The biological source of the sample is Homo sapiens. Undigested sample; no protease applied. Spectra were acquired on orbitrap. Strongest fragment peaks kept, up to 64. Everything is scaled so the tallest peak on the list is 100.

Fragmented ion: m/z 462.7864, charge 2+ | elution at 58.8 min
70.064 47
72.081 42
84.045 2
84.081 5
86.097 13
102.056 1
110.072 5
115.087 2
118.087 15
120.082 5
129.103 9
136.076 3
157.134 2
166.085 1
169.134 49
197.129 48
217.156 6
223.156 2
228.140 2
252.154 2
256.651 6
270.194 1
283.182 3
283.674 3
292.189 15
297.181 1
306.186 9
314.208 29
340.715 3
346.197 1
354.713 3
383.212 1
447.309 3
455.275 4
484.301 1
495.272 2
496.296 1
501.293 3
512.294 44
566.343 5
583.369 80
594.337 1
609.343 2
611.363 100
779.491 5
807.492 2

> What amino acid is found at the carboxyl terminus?
V, valine.

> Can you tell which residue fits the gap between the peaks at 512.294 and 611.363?
The difference is 99.069, which corresponds to valine (V), residue mass 99.068.

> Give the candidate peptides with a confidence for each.
RIGQGVPVV - 0.99

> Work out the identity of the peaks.
118.09 = y1, 217.16 = y2, 314.21 = y3, 270.19 = b2, 455.28 = b4, 228.14 = b4²⁺, 512.29 = b5, 256.65 = b5²⁺, 611.36 = b6, 306.19 = b6²⁺, 354.71 = b7²⁺, 807.49 = b8, 495.27 = b5-NH3, 594.34 = b6-NH3, 297.18 = b6-H2O²⁺, 346.20 = b7-NH3²⁺, 484.30 = a5, 583.37 = a6, 779.49 = a8, 169.13 = internal VP-CO, 197.13 = internal VP, 70.06 = imm. P, 72.08 = imm. V, 84.05 = imm. Q-NH3, 86.10 = imm. L/I

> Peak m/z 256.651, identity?
m/z: 256.651 | Ion: b5²⁺ | Description: the first 5 residues (RIGQG), charge 2+